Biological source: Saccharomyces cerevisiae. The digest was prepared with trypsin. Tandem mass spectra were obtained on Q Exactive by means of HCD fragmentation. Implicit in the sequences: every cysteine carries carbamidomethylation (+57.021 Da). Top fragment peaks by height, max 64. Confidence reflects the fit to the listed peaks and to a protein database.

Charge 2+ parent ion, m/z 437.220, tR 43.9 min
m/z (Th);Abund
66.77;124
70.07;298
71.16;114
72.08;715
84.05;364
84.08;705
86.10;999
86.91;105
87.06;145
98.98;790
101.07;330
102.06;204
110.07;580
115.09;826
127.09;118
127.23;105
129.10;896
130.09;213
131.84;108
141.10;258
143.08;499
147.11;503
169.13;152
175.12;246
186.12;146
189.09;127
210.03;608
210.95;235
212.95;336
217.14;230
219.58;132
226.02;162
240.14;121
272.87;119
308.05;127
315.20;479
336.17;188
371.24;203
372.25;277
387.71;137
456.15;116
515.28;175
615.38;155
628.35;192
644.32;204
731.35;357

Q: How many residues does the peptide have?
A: 9 residues long.

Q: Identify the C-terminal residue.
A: Lysine (K)

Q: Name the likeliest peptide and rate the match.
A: {"AASEAEPAK": "secure"}

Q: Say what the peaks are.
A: 147.11 y1, 315.20 y3, 515.28 y5, 644.32 y6, 731.35 y7, 143.08 b2, 129.10 y1-H2O, 130.09 y1-NH3, 115.09 a2, 70.07 imm P, 84.05 imm E-H2O, 84.08 imm K-NH3, 102.06 imm E

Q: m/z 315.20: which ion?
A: m/z 315.20 corresponds to y3, i.e. the last 3 residues (PAK), charge 1+.

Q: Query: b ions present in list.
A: b2.

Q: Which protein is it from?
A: Eisosome protein SEG1 (SEG1, Q04279), residues 901 to 909.